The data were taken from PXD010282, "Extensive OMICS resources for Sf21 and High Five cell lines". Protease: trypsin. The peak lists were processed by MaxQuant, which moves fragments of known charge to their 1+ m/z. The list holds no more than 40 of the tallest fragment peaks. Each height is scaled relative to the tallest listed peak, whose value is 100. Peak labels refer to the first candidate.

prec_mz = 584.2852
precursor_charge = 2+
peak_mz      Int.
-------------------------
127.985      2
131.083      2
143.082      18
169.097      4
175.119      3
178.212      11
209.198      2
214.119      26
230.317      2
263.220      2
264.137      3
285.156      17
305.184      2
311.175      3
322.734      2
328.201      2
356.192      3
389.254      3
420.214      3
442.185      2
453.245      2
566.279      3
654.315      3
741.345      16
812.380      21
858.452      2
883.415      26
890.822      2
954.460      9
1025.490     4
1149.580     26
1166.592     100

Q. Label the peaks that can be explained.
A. [(214.12, "b3"), (883.42, "y9"), (812.38, "y8"), (143.08, "b2"), (285.16, "b4"), (741.35, "y7"), (954.46, "y10"), (1025.49, "y11"), (356.19, "b5"), (420.21, "y4"), (654.32, "y6"), (328.20, "a5"), (305.18, "y3")]

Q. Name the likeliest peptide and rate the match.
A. AAAAAASAYDASK
Reliability: almost certain

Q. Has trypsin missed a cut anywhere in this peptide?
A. Missed cleavages: none.

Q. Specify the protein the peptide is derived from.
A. Zinc finger RNA-binding protein isoform X1 (LOC118273929, A0A9R0ENL4, Spodoptera frugiperda), residues 78 to 90; it is shared, with other genes numbering 2.